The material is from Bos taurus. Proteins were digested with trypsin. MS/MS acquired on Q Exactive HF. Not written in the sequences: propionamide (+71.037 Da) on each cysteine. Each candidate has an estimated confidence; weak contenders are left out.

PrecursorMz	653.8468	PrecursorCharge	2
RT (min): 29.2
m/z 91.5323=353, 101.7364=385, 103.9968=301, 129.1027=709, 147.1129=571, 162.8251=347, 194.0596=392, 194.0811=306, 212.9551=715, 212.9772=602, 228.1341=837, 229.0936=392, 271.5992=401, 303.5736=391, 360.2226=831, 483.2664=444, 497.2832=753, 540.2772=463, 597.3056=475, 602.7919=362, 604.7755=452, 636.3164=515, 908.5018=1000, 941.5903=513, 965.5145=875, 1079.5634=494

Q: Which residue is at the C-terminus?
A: Residue: lysine (K).

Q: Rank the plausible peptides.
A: INNGPNSLHGGVK
Match probability: 0.99

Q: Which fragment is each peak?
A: 147.1129 = y(1) | 360.2226 = y(4) | 497.2832 = y(5) | 908.5018 = y(9) | 965.5145 = y(10) | 483.2664 = y(10)^2 | 1079.5634 = y(11) | 540.2772 = y(11)^2 | 597.3056 = y(12)^2 | 228.1341 = b(2) | 129.1027 = y(1)-H2O | 229.0936 = int(NN)

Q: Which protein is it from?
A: Galactose mutarotase (GALM, Q5EA79), residues 99 to 111.

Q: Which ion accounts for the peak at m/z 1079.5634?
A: mz=1079.5634; ion=y(11); description=the last 11 residues (NGPNSLHGGVK), charge 1+

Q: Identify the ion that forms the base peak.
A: mz=908.5018; ion=y(9); description=the last 9 residues (PNSLHGGVK), charge 1+

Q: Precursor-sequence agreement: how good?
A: The error is +0.1 ppm relative to the theoretical m/z of 653.8468.